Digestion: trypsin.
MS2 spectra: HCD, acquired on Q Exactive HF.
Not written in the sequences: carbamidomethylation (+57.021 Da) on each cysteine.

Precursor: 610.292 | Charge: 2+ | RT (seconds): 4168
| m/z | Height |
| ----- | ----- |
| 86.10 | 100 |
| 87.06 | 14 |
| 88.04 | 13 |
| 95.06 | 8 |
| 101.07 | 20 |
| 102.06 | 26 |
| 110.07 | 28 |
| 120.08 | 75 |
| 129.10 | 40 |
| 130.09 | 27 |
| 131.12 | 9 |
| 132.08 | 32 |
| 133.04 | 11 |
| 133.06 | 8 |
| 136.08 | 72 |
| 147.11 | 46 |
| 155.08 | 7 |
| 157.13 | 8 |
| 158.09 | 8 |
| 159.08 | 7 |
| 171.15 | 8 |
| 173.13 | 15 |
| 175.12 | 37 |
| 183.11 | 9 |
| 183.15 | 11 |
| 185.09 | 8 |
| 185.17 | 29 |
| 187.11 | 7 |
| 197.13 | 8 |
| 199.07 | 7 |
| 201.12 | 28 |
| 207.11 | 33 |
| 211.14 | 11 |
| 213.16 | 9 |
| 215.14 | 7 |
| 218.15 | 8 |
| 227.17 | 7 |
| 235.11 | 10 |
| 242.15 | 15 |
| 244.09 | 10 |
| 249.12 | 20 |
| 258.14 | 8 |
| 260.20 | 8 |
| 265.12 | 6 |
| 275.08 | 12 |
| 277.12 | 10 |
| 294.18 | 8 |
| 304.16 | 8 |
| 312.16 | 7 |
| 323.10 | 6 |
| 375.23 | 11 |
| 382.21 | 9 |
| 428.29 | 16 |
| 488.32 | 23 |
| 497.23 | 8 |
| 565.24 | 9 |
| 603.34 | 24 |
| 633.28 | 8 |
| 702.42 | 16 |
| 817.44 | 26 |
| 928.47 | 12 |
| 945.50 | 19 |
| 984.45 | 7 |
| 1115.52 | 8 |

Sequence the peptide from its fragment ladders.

Precursor (2+) at m/z 610.292: neutral mass 1218.569 Da.

We read the y series from the C-terminus, starting from water plus a proton (19.018):
y1 175.12: +156.10 = R
y3 375.23: +200.11 = tentatively L/I + S, or T + V, order unknown
y4 488.32: +113.09 = L/I
y5 603.34: +115.02 = D
y6 702.42: +99.08 = V
y7 817.44: +115.02 = D
y8 945.50: +128.06 = Q
What is left from the last y ion to MH+: 274.08 = tentatively C(+57.02) + N, order unknown

Together the steps give (274.08 Da)QDVDL(200.11 Da)R, with each open stretch written as its mass. L stands for leucine or isoleucine, which have the same mass.

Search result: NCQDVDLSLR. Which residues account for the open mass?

NC[+57.0215] weighs 274.074, for the gap of 274.08.
SL weighs 200.116, for the gap of 200.11.
Calculated mass 1218.566 Da; observed 1218.569 Da.

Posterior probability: 0.99
Assignments: 86.10 immonium L/I | 87.06 a1 | 88.04 immonium D | 101.07 immonium Q | 133.04 immonium C(cam) | 158.09 y1-17 | 175.12 y1 | 275.08 b2 | 375.23 y3 | 488.32 y4 | 603.34 y5 | 702.42 y6 | 817.44 y7 | 928.47 y8-17 | 945.50 y8